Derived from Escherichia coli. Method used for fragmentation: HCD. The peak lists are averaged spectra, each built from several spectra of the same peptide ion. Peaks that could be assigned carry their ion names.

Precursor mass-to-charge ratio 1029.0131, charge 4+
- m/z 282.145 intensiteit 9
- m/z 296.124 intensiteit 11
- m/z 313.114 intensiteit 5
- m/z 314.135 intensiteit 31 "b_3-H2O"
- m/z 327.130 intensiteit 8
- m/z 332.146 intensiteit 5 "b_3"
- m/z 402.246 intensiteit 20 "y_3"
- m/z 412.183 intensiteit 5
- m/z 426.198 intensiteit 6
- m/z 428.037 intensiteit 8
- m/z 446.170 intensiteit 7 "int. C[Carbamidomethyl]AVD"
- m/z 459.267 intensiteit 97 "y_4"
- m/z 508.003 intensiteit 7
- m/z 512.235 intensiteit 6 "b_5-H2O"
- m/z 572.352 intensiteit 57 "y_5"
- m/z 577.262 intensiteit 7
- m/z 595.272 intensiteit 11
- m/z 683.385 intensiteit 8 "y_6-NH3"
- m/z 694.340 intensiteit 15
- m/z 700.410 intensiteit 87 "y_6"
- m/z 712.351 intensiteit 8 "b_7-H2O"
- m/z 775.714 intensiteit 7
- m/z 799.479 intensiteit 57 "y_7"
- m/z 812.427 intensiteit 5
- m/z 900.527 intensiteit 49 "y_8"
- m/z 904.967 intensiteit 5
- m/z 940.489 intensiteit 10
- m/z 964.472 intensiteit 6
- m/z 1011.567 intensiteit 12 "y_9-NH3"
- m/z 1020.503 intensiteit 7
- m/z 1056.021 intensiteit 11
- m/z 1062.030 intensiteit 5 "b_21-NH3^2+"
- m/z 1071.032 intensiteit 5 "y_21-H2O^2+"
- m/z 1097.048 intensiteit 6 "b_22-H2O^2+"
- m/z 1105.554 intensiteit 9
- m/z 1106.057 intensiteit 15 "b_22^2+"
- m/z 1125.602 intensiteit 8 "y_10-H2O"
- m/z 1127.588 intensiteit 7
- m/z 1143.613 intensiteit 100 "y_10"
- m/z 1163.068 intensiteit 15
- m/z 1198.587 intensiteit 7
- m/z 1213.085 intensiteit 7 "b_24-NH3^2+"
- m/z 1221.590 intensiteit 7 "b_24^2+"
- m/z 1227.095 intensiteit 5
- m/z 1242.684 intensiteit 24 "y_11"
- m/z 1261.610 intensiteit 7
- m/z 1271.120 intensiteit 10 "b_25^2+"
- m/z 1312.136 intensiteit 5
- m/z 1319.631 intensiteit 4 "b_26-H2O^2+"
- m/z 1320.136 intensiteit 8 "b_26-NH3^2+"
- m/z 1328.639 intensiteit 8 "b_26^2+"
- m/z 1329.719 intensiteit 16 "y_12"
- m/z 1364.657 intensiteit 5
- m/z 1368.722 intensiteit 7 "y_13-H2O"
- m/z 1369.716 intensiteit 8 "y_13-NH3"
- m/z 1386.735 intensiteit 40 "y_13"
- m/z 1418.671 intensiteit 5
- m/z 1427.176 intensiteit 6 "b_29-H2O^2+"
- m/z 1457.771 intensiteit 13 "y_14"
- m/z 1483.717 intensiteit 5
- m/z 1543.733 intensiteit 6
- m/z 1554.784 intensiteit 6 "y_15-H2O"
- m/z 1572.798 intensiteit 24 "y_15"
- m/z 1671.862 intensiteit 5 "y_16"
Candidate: ETTPTTVNGGTVHFKGEVVNAAC[Carbamidomethyl]AVDAGSVDQTVQLGQVR
Match confidence: strong, 90%
Not ruled out: none in contention
Calculated monoisotopic mass: 4112.0233 Da | Matched intensity: 78%